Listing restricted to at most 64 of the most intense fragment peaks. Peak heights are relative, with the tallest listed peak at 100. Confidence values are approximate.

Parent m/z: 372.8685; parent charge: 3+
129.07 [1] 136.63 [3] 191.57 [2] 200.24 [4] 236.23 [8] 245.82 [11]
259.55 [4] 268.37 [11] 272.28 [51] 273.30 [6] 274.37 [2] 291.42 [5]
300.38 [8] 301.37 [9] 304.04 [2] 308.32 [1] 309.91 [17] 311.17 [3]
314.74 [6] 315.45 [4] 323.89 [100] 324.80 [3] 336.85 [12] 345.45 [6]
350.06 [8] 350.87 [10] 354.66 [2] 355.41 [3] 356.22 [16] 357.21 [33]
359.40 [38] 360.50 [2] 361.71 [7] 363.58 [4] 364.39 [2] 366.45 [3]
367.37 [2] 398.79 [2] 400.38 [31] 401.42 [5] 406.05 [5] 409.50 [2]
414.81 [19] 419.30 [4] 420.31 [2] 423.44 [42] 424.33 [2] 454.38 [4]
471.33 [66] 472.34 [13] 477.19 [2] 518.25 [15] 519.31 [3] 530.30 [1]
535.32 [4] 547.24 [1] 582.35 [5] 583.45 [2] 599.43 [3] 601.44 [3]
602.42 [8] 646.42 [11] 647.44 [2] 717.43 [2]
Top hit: FRDVQAQPR (0.99)
PTMs: none
Precursor error: +0.1 ppm
Share of listed intensity explained: 61%
Bond coverage: 5 of 8
Residues the ladder does not order: F1-D3, P8-R9
Fragment ions:
- y2^2+, 136.63
- y4^2+, 236.23
- y2, 272.28
- y5^2+, 300.38
- b5^2+, 323.89
- b6^2+, 359.40
- y3, 400.38
- y3 isotope, 401.42
- b3, 419.30
- b3 isotope, 420.31
- b7^2+, 423.44
- y4, 471.33
- y4 isotope, 472.34
- b4, 518.25
- b4 isotope, 519.31
- y5, 599.43
- b5, 646.42
- b5 isotope, 647.44
- b6, 717.43

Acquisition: Organisms in this study: Bathymodiolus thermophilus and Bathymodiolus azoricus. Conditions of this sample: material: gill tissue. The digesting enzyme was trypsin. The fragment scans are low resolution (about ±0.5 m/z).